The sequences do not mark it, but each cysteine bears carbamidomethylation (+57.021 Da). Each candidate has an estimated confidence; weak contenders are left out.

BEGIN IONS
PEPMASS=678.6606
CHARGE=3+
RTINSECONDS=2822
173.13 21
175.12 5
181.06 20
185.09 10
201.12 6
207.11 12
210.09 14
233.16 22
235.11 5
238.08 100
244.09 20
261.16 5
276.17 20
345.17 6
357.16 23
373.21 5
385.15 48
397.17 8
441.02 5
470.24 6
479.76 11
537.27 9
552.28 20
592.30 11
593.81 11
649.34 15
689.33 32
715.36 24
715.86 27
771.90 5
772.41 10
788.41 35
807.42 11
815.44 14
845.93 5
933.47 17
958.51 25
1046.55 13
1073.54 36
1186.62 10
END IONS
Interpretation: [+42.0106]-MNGFIDQIDGIVHFETR
Confidence: 99%
Competing matches: none found
Molecular formula: C90H136N24O28S
Theoretical neutral mass: 2032.9677 Da
Backbone bonds with an ion: 10 of 16
Source protein: COP9 signalosome complex subunit 4 (COPS4, Q9BT78)
Precursor neutral mass: 2032.960 Da
Assignments: y1 175.12 | y2 276.17 | y5(2+) 345.17 | y8(2+) 479.76 | y9(2+) 537.27 | y4 552.28 | y10(2+) 593.81 | y11-NH3(2+) 649.34 | y5 689.33 | y12(2+) 715.36 | y12(2+) M+1 715.86 | y13(2+) 771.90 | y6 788.41 | y8 958.51 | y9 1073.54 | y10 1186.62

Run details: In terms of species, the sample is from Homo sapiens. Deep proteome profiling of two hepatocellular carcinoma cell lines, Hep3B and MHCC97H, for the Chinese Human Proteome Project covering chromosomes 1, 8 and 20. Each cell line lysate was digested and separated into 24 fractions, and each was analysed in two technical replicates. Sample conditions: run type: fraction series; strain: Hep3B; material: cells; health: hepatocellular carcinoma; method: Q Exactive, data-dependent LC-MS/MS; fraction: fraction 10. Dissociation method: HCD.